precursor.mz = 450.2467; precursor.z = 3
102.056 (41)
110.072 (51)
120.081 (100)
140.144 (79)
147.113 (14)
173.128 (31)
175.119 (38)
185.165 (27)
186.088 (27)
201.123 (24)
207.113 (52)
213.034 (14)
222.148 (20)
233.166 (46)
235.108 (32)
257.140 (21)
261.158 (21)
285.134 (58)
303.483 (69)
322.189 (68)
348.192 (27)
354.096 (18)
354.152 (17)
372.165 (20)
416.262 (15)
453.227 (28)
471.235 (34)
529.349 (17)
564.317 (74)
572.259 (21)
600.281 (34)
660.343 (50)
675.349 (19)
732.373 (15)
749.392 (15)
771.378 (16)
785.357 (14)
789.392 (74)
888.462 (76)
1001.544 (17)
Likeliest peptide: LSFLVEGTHFAK [99%]
Molecular formula: C64H97N15O17
Monoisotopic mass: 1347.7187 Da
Backbone bonds with an ion: 6 of 11
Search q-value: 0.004
Protein match: RE62284p (Ced-12, Q8MS15)
Taxon: Drosophila melanogaster
Observed mass: 1347.718 Da
Stretches of unproven order: L1-S2, G7-A11
Peak labels: 147.113 = y1 | 660.343 = y6 | 789.392 = y7 | 888.462 = y8 | 1001.544 = y9 | 201.123 = b2 | 348.192 = b3 | 771.378 = y7-H2O | 173.128 = a2 | 102.056 = imm. E | 110.072 = imm. H | 120.081 = imm. F
Another precursor seems to contribute: HFSVEGQLEFR, charge 3, m/z 450.23; its peaks: 175.119 = y1 | 285.134 = b2 | 322.189 = y2 | 372.165 = b3 | 471.235 = b4 | 564.317 = y4 | 600.281 = b5 | 749.392 = y6 | 785.357 = b7

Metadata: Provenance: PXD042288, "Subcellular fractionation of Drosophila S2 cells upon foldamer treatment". The sample was taken from Drosophila melanogaster. Sample conditions: material: cultured cells; medium: Schneider's Drosophila medium; time: 48 h. The protein sample was treated with trypsin for digestion. MS2 spectra: HCD, acquired on Q Exactive HF.